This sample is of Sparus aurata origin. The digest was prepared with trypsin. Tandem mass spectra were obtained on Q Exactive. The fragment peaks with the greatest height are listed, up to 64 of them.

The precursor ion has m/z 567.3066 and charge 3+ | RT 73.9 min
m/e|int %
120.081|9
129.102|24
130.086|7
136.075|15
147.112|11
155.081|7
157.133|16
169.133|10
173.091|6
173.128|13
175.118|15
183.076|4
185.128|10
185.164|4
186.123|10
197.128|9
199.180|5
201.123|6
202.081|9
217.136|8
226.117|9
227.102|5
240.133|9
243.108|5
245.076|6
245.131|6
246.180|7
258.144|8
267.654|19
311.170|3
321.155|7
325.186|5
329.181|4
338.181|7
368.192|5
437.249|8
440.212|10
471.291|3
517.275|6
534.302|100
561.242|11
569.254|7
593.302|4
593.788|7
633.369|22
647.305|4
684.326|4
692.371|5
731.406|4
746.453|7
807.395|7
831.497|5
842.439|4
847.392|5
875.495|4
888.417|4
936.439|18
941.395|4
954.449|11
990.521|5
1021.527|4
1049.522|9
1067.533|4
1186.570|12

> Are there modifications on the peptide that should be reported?
Modifications to report: none.

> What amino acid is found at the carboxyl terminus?
R, that is, arginine.

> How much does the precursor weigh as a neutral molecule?
The calculation (m/z − 1.00728) × 3 returns 1698.898 Da.

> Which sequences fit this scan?
EAGKPQVDEIVPVYR
Confidence: 0.98
Next best: none

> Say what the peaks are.
Imm-Y 136.075, int VP-CO 169.133, a2 173.091, y1 175.118, b2-H2O 183.076, int GK 186.123, int VP 197.128, int PQ 226.117, int DE 245.076, y4++ 267.654, y2-NH3 321.155, int PQV 325.186, y2 338.181, b4-H2O 368.192, y3 437.249, int PQVD 440.212, y4-NH3 517.275, y4 534.302, int PQVDE 569.254, b6-H2O 593.302, y5 633.369, b7-H2O 692.371, y6 746.453, b8-H2O 807.395, y7 875.495, b9-H2O 936.439, b9 954.449, y8 990.521, b10-H2O 1049.522, b10 1067.533
Another precursor seems to contribute: NGAALTNSIQYPPVQK [z=3] - y1 147.112, b3 243.108, y4 471.291, y6 731.406, b9 842.439